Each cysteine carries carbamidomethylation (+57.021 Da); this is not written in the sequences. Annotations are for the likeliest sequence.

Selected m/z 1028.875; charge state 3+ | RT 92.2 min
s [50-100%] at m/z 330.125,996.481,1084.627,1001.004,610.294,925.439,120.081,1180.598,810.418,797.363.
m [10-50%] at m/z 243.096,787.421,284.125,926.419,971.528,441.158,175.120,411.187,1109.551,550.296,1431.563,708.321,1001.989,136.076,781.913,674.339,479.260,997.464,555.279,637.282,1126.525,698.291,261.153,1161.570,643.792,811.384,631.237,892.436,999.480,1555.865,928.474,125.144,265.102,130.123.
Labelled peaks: {"175.120": "y1", "610.294": "y5", "810.418": "y7", "925.439": "y8", "996.481": "y9", "1109.551": "y10", "555.279": "y10²⁺", "1180.598": "y11", "1001.004": "y19²⁺", "971.528": "b9", "1084.627": "b10", "674.339": "y13-NH3²⁺", "411.187": "int(PPTD)", "637.282": "int(PPTDPE)", "120.081": "F immonium", "136.076": "Y immonium"}
Putative IDs:
#1 LIAPAVCFVIPPTDPEALALADSLGSQYR [fairly high, 90%]
Modified residues: only the fixed ones; Molecular formula: C140H222N34O42S; Theoretical neutral mass: 3083.6002 Da; Share of listed intensity explained: 47%; Cleavages seen: 9 of 28; Source protein: Periplakin (PPL, O60437); Protein positions: 443-471; Order not shown by the fragments: L1-V9, P11-L18, S23-L24, G25-Y28

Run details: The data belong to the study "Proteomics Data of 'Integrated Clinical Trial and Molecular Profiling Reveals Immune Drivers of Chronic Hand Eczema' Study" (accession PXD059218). The specimen is from Homo sapiens. Recorded for this sample: material: skin. Cleaved with trypsin. Fragmentation was carried out by HCD, with Orbitrap Exploris 480 as the instrument.